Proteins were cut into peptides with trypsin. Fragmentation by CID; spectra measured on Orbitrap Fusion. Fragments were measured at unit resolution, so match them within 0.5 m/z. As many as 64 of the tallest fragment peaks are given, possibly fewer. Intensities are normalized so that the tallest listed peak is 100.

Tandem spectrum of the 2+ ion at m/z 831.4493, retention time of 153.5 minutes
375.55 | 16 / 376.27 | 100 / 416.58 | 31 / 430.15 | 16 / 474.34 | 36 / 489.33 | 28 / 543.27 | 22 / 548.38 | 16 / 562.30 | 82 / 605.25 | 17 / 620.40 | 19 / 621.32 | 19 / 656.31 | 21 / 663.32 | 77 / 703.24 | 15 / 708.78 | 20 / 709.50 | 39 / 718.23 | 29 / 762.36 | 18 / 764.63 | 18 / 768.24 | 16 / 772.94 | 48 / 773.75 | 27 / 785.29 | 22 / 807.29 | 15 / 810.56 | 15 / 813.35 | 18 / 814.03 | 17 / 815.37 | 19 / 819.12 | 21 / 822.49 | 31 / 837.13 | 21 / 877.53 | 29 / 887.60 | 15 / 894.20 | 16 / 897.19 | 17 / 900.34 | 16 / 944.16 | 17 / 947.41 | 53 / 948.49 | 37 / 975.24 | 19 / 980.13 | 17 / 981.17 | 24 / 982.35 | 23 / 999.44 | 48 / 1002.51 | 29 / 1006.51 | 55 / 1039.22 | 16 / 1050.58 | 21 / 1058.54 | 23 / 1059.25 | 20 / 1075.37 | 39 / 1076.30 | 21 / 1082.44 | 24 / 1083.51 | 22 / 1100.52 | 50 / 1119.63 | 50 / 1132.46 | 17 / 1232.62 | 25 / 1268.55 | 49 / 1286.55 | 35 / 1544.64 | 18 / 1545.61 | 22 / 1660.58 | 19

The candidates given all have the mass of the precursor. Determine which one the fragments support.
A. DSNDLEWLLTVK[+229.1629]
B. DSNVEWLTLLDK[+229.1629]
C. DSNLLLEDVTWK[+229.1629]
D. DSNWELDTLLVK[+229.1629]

Answer: C
Looking at matched b and y ions, we get 3 for A, 5 for B, 17 for C and 3 for D.

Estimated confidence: 99%
Annotation: y1 (376.27), y2 (562.30), y3 (663.32), y6 (1006.51), y7 (1119.63), b10 (1100.52), b11-H2O (1268.55), b9 (999.44), b11 (1286.55), precursor-H2O 2+ (822.49), y5 (877.53), y8 (1232.62), b10-H2O (1082.44), b5 (543.27), b7 (785.29), b6 (656.31), y4 (762.36), b7-NH3 (768.24), b4 (430.15), b8 (900.34)